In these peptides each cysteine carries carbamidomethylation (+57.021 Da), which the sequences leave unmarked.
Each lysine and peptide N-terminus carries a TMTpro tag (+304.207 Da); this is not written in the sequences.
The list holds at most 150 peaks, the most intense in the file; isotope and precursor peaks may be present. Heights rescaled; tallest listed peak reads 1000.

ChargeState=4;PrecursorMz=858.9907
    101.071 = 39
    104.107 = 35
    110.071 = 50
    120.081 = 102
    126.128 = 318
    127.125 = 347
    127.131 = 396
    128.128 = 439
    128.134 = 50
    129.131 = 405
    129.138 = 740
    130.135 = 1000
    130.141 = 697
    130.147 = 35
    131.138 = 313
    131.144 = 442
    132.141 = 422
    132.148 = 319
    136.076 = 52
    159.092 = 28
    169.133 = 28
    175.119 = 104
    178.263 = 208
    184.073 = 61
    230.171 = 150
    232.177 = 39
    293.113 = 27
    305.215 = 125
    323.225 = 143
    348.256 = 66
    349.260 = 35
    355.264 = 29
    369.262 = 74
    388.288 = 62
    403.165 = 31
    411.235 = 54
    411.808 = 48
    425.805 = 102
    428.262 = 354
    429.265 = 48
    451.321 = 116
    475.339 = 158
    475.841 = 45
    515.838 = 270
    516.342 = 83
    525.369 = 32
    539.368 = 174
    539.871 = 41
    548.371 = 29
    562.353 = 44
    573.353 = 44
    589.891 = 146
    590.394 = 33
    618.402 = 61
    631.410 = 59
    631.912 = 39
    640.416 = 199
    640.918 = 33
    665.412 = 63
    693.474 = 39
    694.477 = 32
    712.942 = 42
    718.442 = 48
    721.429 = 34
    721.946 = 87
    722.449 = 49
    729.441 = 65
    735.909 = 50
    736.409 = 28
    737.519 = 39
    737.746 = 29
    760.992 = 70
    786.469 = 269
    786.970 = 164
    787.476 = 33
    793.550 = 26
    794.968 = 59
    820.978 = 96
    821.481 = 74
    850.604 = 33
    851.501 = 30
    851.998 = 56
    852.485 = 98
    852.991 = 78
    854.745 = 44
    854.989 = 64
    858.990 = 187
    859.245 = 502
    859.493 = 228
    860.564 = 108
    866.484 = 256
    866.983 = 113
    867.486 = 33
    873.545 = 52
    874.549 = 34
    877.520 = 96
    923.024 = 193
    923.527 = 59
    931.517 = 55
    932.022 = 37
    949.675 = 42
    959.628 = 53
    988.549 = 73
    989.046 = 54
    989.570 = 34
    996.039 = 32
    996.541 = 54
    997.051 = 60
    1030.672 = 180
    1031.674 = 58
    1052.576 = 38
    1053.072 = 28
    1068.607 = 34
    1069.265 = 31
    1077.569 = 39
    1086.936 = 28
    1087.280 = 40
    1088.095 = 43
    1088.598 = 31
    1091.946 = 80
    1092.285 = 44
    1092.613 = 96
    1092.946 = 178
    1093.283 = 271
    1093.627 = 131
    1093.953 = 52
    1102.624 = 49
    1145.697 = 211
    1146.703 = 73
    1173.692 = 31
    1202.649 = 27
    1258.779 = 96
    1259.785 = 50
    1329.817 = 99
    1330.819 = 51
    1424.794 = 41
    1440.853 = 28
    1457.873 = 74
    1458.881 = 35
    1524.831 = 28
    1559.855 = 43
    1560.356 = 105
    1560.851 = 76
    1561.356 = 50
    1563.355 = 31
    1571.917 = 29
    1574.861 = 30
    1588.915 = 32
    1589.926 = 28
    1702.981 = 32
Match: KLVQTTYECLMQAIDAVKPGVR
Conf.: probable
PTMs: only the fixed ones; Mass error: -3.4 ppm; Matched intensity: 77%; Neutral mass: 3431.934 Da; Stretches of unproven order: V17-K18, P19-V21
Fragment assignments: 101.071 imm Q, 126.128 tag reporter, 127.125 tag reporter, 127.131 tag reporter, 128.128 tag reporter, 128.134 tag reporter, 129.131 tag reporter, 129.138 tag reporter, 130.135 tag reporter, 130.141 tag reporter, 130.147 tag reporter, 131.138 tag reporter, 131.144 tag reporter, 132.141 tag reporter, 132.148 tag reporter, 136.076 imm Y, 175.119 y1, 293.113 internal-YE, 305.215 whole tag, 369.262 b1^2+, 403.165 internal-ECL, 411.235 y4-NH3, 425.805 b2^2+, 428.262 y4, 429.265 y4 iso1, 475.339 b3^2+, 475.841 b3^2+ iso1, 515.838 y7^2+, 516.342 y7^2+ iso1, 539.368 b4^2+, 539.871 b4^2+ iso1, 573.353 y8^2+, 589.891 b5^2+, 590.394 b5^2+ iso1, 631.410 b6-H2O^2+, 631.912 b6-H2O^2+ iso1, 640.416 b6^2+, 640.918 b6^2+ iso1, 665.412 y10^2+, 712.942 b7-H2O^2+, 718.442 internal-DAVK, 721.946 b7^2+, 722.449 b7^2+ iso1, 729.441 y11^2+, 737.519 b1, 786.469 b8^2+, 786.970 b8^2+ iso1, 787.476 b8^2+ iso2, 794.968 y12^2+, 850.604 b2, 851.501 y13^2+, 851.998 y13^2+ iso1, 854.745 precursor-NH3^4+, 854.989 precursor-NH3^4+ iso1, 858.990 precursor^4+, 859.245 precursor^4+ iso1, 859.493 precursor^4+ iso2, 866.484 b9^2+, 866.983 b9^2+ iso1, 867.486 b9^2+ iso2, 923.024 b10^2+, 923.527 b10^2+ iso1, 931.517 y14^2+, 932.022 y14^2+ iso1, 949.675 b3, 959.628 y6, 988.549 b11^2+, 989.046 b11^2+ iso1, 996.039 y15^2+, 996.541 y15^2+ iso1, 997.051 y15^2+ iso2, 1030.672 y7, 1031.674 y7 iso1, 1052.576 b12^2+, 1053.072 b12^2+ iso1, 1077.569 y16^2+, 1088.095 b13^2+, 1088.598 b13^2+ iso1, 1145.697 y8, 1146.703 y8 iso1, 1258.779 y9, 1259.785 y9 iso1, 1329.817 y10, 1330.819 y10 iso1, 1440.853 y11-NH3, 1457.873 y11, 1458.881 y11 iso1, 1571.917 b8, 1588.915 y12, 1589.926 y12 iso1

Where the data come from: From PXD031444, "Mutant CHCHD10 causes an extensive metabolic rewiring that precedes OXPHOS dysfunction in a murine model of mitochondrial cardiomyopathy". The sample is from Mus musculus. Recorded for this sample: material: heart. Enzymatic digestion was performed using trypsin. Precursors were fragmented using HCD; instrument: Orbitrap Fusion Lumos.